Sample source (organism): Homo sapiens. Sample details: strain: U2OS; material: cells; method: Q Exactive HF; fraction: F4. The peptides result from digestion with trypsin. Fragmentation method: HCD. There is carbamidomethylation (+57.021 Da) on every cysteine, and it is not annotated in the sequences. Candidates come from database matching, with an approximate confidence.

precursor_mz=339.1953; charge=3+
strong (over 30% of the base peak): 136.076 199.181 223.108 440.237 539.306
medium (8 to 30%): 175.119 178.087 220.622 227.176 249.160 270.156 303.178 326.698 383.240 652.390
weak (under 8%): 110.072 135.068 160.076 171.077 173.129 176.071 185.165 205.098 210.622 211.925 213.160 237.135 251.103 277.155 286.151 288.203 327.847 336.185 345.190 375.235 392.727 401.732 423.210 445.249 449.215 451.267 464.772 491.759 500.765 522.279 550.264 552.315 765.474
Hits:
- SYLIVHQR [fair]
- SYLLVHQR [speculative]
Neutral mass: 1014.564 Da
Fragment matches (first sequence): 110.072 imm(H) | 136.076 imm(Y) | 175.119 y1+ | 185.165 int. IV-CO | 199.181 int. LI-CO | 213.160 int. IV | 220.622 y3++ | 223.108 a2+ | 227.176 int. LI | 237.135 int. VH | 249.160 int. YL-CO | 251.103 b2+ | 270.156 y4++ | 277.155 int. YL | 286.151 y2-NH3+ | 303.178 y2+ | 326.698 y5++ | 383.240 y6++ | 423.210 y3-NH3+ | 440.237 y3+ | 464.772 y7++ | 522.279 y4-NH3+ | 539.306 y4+ | 652.390 y5+ | 765.474 y6+